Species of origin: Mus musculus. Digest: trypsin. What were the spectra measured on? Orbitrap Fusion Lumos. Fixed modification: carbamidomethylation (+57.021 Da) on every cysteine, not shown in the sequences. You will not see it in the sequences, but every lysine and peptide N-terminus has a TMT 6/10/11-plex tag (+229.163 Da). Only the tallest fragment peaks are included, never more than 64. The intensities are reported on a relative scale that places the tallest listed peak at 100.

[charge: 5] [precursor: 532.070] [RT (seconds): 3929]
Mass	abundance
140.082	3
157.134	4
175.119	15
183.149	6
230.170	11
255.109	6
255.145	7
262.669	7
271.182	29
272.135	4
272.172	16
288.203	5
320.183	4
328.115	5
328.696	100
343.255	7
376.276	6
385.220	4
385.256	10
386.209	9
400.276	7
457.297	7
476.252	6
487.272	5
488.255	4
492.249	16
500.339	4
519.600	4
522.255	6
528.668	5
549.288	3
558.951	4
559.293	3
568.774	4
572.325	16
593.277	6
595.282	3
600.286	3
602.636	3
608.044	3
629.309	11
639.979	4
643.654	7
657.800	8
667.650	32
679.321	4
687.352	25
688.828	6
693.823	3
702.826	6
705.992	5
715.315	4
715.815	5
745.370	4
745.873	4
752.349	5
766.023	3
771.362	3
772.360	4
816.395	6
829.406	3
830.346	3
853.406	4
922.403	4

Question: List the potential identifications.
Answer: LGGDDEERESSLRPDDDRIPR
Confidence in the match: confident

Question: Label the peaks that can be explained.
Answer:
  175.119 y1+
  230.170 whole tag
  255.145 y2-NH3+
  262.669 y4-NH3++
  271.182 y4++
  272.135 int(DR)
  272.172 y2+
  320.183 y5-NH3++
  328.115 int(PDD)
  328.696 y5++
  343.255 b1+
  385.220 int(DRI)
  385.256 y3+
  386.209 y6++
  400.276 b2+
  457.297 b3+
  476.252 y12+++
  492.249 y8++
  528.668 parent-NH3^5
  572.325 b4+
  629.309 b15+++
  667.650 b16+++
  687.352 b5+
  693.823 b11-H2O++
  702.826 b11++
  705.992 b17+++
  816.395 b6+